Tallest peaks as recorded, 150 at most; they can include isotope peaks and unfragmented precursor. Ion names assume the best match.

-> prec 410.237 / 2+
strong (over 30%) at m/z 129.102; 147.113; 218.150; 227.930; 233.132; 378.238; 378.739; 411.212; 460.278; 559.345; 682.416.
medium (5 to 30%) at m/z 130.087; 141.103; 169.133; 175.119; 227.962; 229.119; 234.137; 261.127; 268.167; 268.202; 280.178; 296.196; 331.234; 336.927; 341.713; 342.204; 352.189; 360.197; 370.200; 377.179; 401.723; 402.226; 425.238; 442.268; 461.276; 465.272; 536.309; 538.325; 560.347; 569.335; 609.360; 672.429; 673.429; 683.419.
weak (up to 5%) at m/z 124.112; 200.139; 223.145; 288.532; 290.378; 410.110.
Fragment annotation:
m/z 147.113: y1+
m/z 218.150: y2+
m/z 331.234: y3+
m/z 460.278: y4+
m/z 559.345: y5+
m/z 280.178: y5++
m/z 672.429: y6+
m/z 261.127: b2+
m/z 360.197: b3+
m/z 129.102: y1-H2O+
m/z 130.087: y1-NH3+
m/z 200.139: y2-H2O+
m/z 442.268: y4-H2O+
m/z 296.196: b3-CH4SO+
m/z 425.238: b4-CH4SO+
m/z 538.325: b5-CH4SO+
m/z 609.360: b6-CH4SO+
m/z 233.132: a2+
m/z 378.238: precursor-CH4SO++
m/z 401.723: precursor-NH3++
m/z 229.119: internal VE
m/z 342.204: internal LVE
m/z 234.137: a2+ iso1
m/z 378.739: precursor-CH4SO++ iso1
m/z 402.226: precursor-NH3++ iso1
m/z 560.347: y5+ iso1
m/z 673.429: y6+ iso1
Sequences that fit: {"M[+15.9949]LVELAK": "99%"}
Matched intensity: 64%; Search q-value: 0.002; Neutral mass: 818.459 Da

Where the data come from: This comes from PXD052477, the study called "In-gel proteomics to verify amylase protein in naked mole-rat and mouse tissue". The study's record names Mus musculus and Heterocephalus glaber. Conditions of this sample: extract: in-gel tryptic digest. Proteolysis: trypsin. Acquisition details: instrument Orbitrap Exploris 480, fragmentation HCD.